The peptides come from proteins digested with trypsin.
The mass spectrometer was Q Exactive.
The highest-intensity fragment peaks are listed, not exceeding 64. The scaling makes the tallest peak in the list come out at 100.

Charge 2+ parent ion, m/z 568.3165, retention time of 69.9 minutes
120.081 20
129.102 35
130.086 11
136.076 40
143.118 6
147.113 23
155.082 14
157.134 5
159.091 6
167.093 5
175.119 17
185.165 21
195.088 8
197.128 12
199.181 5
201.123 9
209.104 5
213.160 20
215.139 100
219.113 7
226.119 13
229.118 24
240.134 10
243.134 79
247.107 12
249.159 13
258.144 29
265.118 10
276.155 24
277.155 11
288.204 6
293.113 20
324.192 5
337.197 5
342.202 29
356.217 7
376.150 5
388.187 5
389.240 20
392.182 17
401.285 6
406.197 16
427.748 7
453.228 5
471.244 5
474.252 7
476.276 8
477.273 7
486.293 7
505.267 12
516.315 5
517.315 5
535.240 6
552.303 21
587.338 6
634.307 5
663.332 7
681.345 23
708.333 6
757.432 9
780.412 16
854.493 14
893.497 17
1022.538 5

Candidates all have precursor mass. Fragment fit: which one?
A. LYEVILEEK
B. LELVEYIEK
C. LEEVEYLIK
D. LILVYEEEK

The peptide is LELVEYIEK (B).

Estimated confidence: near certain, 99%
Ions assigned: y1-H2O = 129.102, y1-NH3 = 130.086, imm(Y) = 136.076, y1 = 147.113, int. LV-CO = 185.165, int. VE-CO = 201.123, int. LV = 213.160, a2 = 215.139, int. VE = 229.118, b2 = 243.134, int. YI-CO = 249.159, y2-H2O = 258.144, int. EY-CO = 265.118, y2 = 276.155, int. YI = 277.155, int. EY = 293.113, int. ELV-H2O = 324.192, int. ELV = 342.202, b3 = 356.217, int. EYI-H2O = 388.187, y3 = 389.240, int. VEY = 392.182, int. EYI = 406.197, int. ELVE = 471.244, int. LVEY = 505.267, int. EYIE = 535.240, y4 = 552.303, y5-H2O = 663.332, y5 = 681.345, y6 = 780.412, y7 = 893.497, y8 = 1022.538